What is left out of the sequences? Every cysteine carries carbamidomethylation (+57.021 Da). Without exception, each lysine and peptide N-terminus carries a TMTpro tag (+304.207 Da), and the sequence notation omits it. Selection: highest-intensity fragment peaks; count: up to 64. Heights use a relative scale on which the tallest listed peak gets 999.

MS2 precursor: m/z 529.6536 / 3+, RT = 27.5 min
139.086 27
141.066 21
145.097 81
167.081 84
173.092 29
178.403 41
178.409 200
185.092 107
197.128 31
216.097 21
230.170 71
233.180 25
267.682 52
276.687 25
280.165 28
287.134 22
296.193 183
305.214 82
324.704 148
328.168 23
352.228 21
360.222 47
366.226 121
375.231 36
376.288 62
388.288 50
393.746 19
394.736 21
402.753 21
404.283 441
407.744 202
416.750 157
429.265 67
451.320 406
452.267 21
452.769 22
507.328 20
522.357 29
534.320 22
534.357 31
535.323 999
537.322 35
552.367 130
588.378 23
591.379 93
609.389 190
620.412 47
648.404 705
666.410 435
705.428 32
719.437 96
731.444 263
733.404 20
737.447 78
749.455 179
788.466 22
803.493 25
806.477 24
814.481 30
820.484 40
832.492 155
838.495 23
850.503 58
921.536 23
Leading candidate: VMLTTAGGTK (secure, 99%)
Cleavages seen: 9 of 9 | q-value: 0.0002 | Residues whose order the peaks leave open: none
Assigned peaks: y1 at 451.32 | y2 at 552.37 | y2++ at 276.69 | y3 at 609.39 | y4 at 666.41 | y5 at 737.45 | y6 at 838.50 | b1 at 404.28 | b2 at 535.32 | b3 at 648.40 | b4 at 749.46 | b5 at 850.50 | b6 at 921.54 | y2-H2O at 534.36 | y2-H2O++ at 267.68 | y3-H2O at 591.38 | y3-H2O++ at 296.19 | y4-H2O++ at 324.70 | y5-H2O at 719.44 | y5-H2O++ at 360.22 | y6-H2O at 820.48 | b4-H2O at 731.44 | b5-H2O at 832.49 | a1 at 376.29 | a2 at 507.33 | a3 at 620.41 | internal-TA-CO at 145.10 | internal-TA at 173.09 | internal-GGT at 216.10 | internal-TAGG at 287.13 | tag ion at 305.21

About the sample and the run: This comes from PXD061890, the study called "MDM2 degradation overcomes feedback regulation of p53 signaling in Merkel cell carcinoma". The sample is from Homo sapiens. Proteins were digested with trypsin. Tandem mass spectra were obtained on Orbitrap Fusion Lumos by means of HCD fragmentation.